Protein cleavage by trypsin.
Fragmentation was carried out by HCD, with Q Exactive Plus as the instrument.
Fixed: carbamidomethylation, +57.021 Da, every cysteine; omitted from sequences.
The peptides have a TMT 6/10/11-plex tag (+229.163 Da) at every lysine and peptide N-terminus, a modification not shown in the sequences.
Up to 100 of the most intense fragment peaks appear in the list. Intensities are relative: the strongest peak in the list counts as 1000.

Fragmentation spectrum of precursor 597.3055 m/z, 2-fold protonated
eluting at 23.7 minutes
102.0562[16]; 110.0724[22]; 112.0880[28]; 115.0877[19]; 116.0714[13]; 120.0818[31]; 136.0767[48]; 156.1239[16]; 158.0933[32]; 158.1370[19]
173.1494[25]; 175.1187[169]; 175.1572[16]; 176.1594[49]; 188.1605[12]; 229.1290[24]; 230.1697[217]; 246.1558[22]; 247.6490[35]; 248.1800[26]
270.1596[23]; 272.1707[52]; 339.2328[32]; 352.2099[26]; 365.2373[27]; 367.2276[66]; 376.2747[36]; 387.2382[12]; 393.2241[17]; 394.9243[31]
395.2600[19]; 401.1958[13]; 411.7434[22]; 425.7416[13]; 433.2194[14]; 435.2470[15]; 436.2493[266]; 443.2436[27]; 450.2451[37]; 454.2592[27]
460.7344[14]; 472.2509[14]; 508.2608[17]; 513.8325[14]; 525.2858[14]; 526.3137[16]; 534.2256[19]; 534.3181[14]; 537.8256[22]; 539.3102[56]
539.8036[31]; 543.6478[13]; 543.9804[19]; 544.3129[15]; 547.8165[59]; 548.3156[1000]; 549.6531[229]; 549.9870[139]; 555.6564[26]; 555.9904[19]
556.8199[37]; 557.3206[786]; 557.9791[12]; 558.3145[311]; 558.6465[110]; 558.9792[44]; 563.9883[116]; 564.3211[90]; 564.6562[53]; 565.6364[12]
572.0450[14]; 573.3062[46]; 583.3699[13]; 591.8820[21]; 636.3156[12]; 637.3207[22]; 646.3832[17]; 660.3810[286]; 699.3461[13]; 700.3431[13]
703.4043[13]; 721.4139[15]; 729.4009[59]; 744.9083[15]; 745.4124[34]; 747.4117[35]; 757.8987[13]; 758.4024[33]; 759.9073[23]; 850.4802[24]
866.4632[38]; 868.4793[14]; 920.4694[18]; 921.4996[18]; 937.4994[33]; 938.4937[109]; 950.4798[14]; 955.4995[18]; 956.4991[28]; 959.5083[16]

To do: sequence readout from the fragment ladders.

A neutral mass of 1192.596 Da follows from the precursor at m/z 597.3055 with charge 2+.

y ions, from the C-terminus, starting at water plus a proton (19.018):
y1 175.1187: +156.1009 = R
y2 246.1558: +71.0371 = A
y3 393.2241: +147.0683 = F
y4 450.2451: +57.0210 = G
y6 660.3810: +210.1359 = a gap that fits L/I + P (order open)
MH+ - last y ion: 533.22 = a gap (residues unknown)

b ions in order from the N-terminus, measured from a proton (1.007):
b1 367.2276: +366.2203 = H with the terminal +229.16
b2 534.2256: +166.9980 = S(+79.97)

Reading, N- to C-terminus: HS(+79.97)(210.1359 Da)GFAR (unresolved stretches are given as masses).

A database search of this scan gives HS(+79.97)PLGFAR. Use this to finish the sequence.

Gap 210.1359 -> PL (210.137)
The whole peptide comes to 1192.596 Da, against 1192.596 measured.

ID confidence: very strong, 99%
Assignments: imm(H) 110.0724, imm(R-17) 112.0880, imm(F) 120.0818, y1-17 158.0933, y1 175.1187, y2-17 229.1290, intact tag 230.1697, y2 246.1558, a1 339.2328, b5-98(2+) 352.2099, b1 367.2276, y3 393.2241, b5(2+) 401.1958, b6-98(2+) 425.7416, y4-17 433.2194, b2-98 436.2493, y4 450.2451, b2 534.2256, parent-98(2+) 548.3156, b4-98 646.3832, y6 660.3810, b5-98 703.4043, y7-98 729.4009, b6-98 850.4802